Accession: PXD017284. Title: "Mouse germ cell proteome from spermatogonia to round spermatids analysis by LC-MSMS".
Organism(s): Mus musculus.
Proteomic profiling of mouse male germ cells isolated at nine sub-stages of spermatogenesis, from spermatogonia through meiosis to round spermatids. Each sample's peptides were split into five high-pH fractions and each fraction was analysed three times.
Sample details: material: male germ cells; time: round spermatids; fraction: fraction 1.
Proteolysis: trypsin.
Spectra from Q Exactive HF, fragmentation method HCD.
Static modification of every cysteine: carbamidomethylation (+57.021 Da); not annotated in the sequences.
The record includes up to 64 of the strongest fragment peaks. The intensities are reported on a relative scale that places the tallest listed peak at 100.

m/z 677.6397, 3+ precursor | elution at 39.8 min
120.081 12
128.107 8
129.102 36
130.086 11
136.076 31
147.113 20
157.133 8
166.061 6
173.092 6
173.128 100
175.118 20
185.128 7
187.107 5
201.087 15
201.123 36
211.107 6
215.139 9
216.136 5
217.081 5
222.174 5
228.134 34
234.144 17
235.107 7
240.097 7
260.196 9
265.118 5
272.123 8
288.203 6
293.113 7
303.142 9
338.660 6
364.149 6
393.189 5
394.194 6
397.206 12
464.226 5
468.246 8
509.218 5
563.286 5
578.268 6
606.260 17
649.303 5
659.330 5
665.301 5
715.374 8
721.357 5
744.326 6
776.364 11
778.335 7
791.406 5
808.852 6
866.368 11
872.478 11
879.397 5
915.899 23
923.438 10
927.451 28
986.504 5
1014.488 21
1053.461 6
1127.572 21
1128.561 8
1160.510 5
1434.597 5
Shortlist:
  TVVDEYRDPNMNEAYSK (0.99)
Modifications: none
Molecular formula: C86H131N23O32S
Calculated mass: 2029.9051 Da
Backbone bonds with an ion: 9 of 16
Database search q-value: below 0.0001
Protein match: Leucine rich repeat containing 37A (Lrrc37a, B1AWG4)
Residues: 134-150
Taxon: Mus musculus
Observed mass: 2029.897 Da
Ions assigned:
a2+	173.128
b2+	201.123
y1-H2O+	129.102
Imm-Y	136.076
y15++	915.899
y1+	147.113
y2+	234.144
y3+	397.206
y14++	866.368
y1-NH3+	130.086
y4+	468.246
y13++	808.852
internal EAY	364.149
y9+	1053.461
y12++	744.326
y2-H2O+	216.136
Looks chimeric with: VQISPDSGGLPER (2+), giving y1+ 175.118, b2+ 228.134, y7+ 715.374, y9+ 927.451, y10+ 1014.488, y11+ 1127.572